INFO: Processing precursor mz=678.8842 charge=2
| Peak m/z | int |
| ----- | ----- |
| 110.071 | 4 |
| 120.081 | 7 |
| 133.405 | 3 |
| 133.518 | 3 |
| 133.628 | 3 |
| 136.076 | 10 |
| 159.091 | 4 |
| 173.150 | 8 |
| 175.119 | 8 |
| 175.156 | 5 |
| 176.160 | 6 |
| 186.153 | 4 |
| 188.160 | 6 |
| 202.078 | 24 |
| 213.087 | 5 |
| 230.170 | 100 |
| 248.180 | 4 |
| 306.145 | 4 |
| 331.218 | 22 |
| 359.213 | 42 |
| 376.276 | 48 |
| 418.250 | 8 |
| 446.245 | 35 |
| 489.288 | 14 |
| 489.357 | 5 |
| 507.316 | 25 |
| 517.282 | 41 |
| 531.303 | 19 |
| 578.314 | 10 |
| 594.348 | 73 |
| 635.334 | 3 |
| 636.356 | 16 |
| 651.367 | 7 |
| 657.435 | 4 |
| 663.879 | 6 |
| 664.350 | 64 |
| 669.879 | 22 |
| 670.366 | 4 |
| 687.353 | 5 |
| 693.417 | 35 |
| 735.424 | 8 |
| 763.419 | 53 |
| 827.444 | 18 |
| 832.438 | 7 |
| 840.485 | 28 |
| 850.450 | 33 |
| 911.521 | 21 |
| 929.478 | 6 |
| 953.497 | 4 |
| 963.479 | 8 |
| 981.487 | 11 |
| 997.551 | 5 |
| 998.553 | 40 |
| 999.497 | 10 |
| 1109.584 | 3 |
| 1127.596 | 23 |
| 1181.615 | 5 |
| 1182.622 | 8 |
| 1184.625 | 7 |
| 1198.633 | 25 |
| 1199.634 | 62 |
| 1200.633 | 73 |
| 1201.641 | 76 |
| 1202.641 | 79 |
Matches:
- [TMT6plex]-ESAFVSMK[TMT6plex]	99%
Formula: C55[13C]8H103N11[15N]2O17S | Calculated monoisotopic mass: 1355.7525 Da | Precursor mass error: +1.0 ppm | Matched intensity: 58% | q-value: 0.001
Ions assigned:
m/z 120.081: immonium F
m/z 230.170: tag ion
m/z 306.145: int(SAF)
m/z 331.218: a(1)
m/z 359.213: b(1)
m/z 376.276: y(1)
m/z 418.250: a(2)
m/z 446.245: b(2)
m/z 489.288: a(3)
m/z 507.316: y(2)
m/z 517.282: b(3)
m/z 594.348: y(3)
m/z 636.356: a(4)
m/z 664.350: b(4)
m/z 669.879: precursor-18^2
m/z 670.366: precursor-17^2
m/z 693.417: y(4)
m/z 735.424: a(5)
m/z 763.419: b(5)
m/z 832.438: b(6)-18
m/z 840.485: y(5)
m/z 850.450: b(6)
m/z 911.521: y(6)
m/z 953.497: a(7)
m/z 963.479: b(7)-18
m/z 981.487: b(7)
m/z 998.553: y(7)

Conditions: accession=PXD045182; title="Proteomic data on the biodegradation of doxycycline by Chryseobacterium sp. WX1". The sample under study is from Chryseobacterium sp. P567. Sample conditions: strain: WX1; material: cells; time: 24 h; medium: doxycycline degradation medium. Enzyme used for proteolysis: trypsin. Instrument and fragmentation method: Orbitrap Exploris 480, HCD.